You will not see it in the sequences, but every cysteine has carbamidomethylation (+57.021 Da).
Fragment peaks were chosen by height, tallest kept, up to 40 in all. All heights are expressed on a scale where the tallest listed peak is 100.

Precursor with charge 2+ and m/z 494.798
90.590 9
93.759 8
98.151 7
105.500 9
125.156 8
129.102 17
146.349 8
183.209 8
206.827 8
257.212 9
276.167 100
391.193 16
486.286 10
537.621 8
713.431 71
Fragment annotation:
276.167: y2
391.193: y3
486.286: precursor-NH3++
713.431: b6
Candidate: RISIKDTR [fairly high]
Chemical formula: C41H77N15O13 | Source protein: Phosphoenolpyruvate carboxykinase (ATP) (pckA, A0A2D3L7E1) | Protein positions: 446-453 | Organism: Prevotella intermedia | Precursor neutral mass: 987.581 Da | Residues the ladder does not order: R1-K5, T7-R8

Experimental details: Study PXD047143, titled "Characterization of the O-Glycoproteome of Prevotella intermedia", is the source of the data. Origin (species): Prevotella intermedia ATCC 25611 = DSM 20706. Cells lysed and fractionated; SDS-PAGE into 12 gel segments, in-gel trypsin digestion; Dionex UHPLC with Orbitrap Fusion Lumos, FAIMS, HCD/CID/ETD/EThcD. Sample conditions: strain: ATCC 25611. Protein cleavage by trypsin. Mass spectrometer used: Orbitrap Fusion Lumos.